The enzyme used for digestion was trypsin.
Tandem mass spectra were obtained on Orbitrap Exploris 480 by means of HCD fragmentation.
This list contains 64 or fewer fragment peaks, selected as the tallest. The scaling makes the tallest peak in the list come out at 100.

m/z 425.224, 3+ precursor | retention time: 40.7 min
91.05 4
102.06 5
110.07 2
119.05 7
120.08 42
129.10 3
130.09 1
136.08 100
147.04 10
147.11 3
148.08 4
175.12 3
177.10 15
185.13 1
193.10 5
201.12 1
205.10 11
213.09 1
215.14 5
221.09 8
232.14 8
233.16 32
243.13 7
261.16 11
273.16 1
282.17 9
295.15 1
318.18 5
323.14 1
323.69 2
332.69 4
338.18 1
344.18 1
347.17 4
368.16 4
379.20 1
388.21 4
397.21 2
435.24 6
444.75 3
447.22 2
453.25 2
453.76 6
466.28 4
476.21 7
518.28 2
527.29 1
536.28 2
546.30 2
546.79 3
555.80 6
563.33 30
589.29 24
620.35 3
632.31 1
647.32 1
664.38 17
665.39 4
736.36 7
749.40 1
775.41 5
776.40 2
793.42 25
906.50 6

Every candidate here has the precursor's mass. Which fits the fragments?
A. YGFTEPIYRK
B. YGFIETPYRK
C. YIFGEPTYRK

The answer is B. Ion matches (b and y): 8 for A, 14 for B and 7 for C.

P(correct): 0.99
Ion assignments: y1 147.11, y3 466.28, y4 563.33, y4 2+ 282.17, y5 664.38, y5 2+ 332.69, y6 793.42, y6 2+ 397.21, y7 906.50, y7 2+ 453.76, y8 2+ 527.29, y9 2+ 555.80, b2 221.09, b3 368.16, y1-H2O 129.10, y1-NH3 130.09, y4-NH3 546.30, y5-H2O 2+ 323.69, y6-H2O 775.41, y6-H2O 2+ 388.21, y7-H2O 2+ 444.75, y9-H2O 2+ 546.79, a2 193.10, internal GF-CO 177.10, internal GF 205.10, internal IE-CO 215.14, internal IE 243.13, internal GFI 318.18, internal IET 344.18, internal GFIE 447.22, E immonium 102.06, F immonium 120.08, Y immonium 136.08
Likely also present: LFLEDGR, charge 2, m/z 425.23; its peaks: y1 175.12, y2 232.14, b2 261.16, y3 347.17, y4 476.21, y5 589.29, y6 736.36